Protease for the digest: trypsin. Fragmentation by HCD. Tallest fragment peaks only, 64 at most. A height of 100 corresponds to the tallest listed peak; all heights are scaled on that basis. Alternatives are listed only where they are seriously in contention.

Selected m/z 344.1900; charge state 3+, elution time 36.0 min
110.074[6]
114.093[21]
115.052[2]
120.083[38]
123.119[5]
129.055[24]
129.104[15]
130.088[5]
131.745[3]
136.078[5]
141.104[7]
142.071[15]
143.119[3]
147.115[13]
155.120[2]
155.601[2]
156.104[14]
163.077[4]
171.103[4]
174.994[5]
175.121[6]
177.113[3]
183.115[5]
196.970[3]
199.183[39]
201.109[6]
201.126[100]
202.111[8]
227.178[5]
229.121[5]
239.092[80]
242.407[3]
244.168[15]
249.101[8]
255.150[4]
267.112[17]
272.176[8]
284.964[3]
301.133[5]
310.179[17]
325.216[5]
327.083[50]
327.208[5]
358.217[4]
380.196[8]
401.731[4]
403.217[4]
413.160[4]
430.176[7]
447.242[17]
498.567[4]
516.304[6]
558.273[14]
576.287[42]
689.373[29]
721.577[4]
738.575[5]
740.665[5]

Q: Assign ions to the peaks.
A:
* 147.115 = y1
* 310.179 = y2
* 447.242 = y3
* 576.287 = y4
* 689.373 = y5
* 401.731 = y6(2+)
* 229.121 = b2
* 129.104 = y1-H2O
* 130.088 = y1-NH3
* 558.273 = y4-H2O
* 201.126 = a2
* 380.196 = internal IEH
* 430.176 = internal EHY
* 110.074 = immonium H
* 136.078 = immonium Y

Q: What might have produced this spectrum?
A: DILIEHYK
Reliability: 90%
Not ruled out: -

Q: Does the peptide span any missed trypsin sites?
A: No site was missed.

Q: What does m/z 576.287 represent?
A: The signal at m/z 576.287 corresponds to y4, namely the last 4 residues (EHYK), charge 1+.

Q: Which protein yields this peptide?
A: 5'-nucleotidase domain-containing protein 2 (NT5DC2, Q9H857), residues 95 to 102.

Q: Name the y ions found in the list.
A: y1, y2, y3, y4, y5 and y6.